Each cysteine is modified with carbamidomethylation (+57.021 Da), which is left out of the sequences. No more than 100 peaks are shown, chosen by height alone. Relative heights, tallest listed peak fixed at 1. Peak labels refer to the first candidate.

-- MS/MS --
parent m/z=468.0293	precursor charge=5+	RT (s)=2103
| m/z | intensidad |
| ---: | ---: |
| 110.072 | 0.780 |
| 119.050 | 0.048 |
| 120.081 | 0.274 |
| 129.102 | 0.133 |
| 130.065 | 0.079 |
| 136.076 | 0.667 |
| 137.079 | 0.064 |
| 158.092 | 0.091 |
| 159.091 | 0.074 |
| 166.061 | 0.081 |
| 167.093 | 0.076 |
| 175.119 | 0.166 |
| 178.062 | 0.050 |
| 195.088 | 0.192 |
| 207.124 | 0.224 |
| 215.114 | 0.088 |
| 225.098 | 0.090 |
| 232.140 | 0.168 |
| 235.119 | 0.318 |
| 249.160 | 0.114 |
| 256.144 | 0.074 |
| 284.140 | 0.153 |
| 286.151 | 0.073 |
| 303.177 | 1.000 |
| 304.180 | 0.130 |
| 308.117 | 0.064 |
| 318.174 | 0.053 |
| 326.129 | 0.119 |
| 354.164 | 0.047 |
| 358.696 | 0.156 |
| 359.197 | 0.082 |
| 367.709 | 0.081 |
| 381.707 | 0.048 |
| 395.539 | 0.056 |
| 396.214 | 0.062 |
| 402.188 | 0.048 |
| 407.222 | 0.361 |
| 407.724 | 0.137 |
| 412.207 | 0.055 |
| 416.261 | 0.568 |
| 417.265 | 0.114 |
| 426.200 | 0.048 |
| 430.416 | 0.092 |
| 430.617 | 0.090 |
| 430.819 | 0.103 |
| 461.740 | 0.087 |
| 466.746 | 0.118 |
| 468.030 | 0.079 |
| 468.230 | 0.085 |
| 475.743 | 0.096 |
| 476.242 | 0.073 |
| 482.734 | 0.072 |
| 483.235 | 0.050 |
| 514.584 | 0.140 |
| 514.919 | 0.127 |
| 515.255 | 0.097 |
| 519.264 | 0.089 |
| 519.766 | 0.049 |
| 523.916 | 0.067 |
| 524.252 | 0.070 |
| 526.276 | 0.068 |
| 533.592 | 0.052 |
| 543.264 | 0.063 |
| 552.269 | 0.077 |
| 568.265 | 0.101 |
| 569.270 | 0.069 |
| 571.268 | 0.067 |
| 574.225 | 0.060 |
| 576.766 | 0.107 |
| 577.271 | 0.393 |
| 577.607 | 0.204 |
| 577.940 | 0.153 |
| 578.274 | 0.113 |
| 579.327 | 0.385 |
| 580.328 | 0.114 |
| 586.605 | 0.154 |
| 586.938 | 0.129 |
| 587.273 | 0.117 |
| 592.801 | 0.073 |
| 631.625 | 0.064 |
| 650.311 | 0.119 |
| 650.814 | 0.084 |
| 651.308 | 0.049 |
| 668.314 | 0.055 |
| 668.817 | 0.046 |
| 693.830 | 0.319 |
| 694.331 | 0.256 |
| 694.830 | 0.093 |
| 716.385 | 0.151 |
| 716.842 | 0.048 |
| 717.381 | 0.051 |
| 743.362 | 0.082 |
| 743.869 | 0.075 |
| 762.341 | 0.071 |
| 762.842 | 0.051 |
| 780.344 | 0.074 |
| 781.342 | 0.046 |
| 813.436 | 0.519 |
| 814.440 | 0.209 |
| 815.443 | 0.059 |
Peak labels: y(1) 175.119, y(2) 232.140, y(3) 303.177, y(4) 416.261, y(5) 579.327, y(6) 716.385, y(6)(2+) 358.696, y(7) 813.436, y(7)(2+) 407.222, y(9)(2+) 519.264, y(10)(2+) 592.801, y(10)(3+) 395.539, y(13)(2+) 743.362, y(19)(5+) 430.416, b(3) 326.129, b(6) 568.265, b(8)(2+) 426.200, b(9)(2+) 475.743, b(11)(2+) 576.766, b(12)(2+) 650.311, b(14)(2+) 762.341, b(16)(3+) 586.605, y(1)-NH3 158.092, y(2)-NH3 215.114, y(3)-NH3 286.151, b(3)-H2O 308.117, p(5+) 468.030, GH-CO internal 167.093, GH internal 195.088, HP-CO internal 207.124, SH internal 225.098, HP internal 235.119, PW-CO internal 256.144, PW internal 284.140, imm H 110.072, imm F 120.081, imm Y 136.076, imm W 159.091, imm Y+i 137.079, y(3)+i 304.180, y(6)(2+)+i 359.197, y(7)(2+)+i 407.724, y(4)+i 417.265, y(19)(5+)+i 430.617, y(19)(5+)+2i 430.819, p(5+)+i 468.230, b(9)(2+)+i 476.242, y(9)(2+)+i 519.766, b(6)+i 569.270, y(5)+i 580.328, b(16)(3+)+i 586.938, b(16)(3+)+2i 587.273, b(12)(2+)+i 650.814, y(13)(2+)+i 743.869, b(14)(2+)+i 762.842, y(7)+i 814.440, y(7)+2i 815.443
Rank 1: MGHGGKPWVSDFSHPHYLAGR
Est. probability: 99%
Next best: nothing close
Modifications: none
Theoretical neutral mass: 2335.1069 Da
Mass error: +1.4 ppm
Intensity explained: 71%
Bonds covered: 14 of 20
From protein: Cytosolic non-specific dipeptidase (CNDP2, Q96KP4)
Residues: 378-398
Organism: Homo sapiens
Precursor neutral mass: 2335.110 Da
Residues the ladder does not order: M1-G2, G4-K6, P7-W8, S10-D11, S13-H14

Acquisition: Source organism: Homo sapiens. For these spectra the fragmentation method was HCD.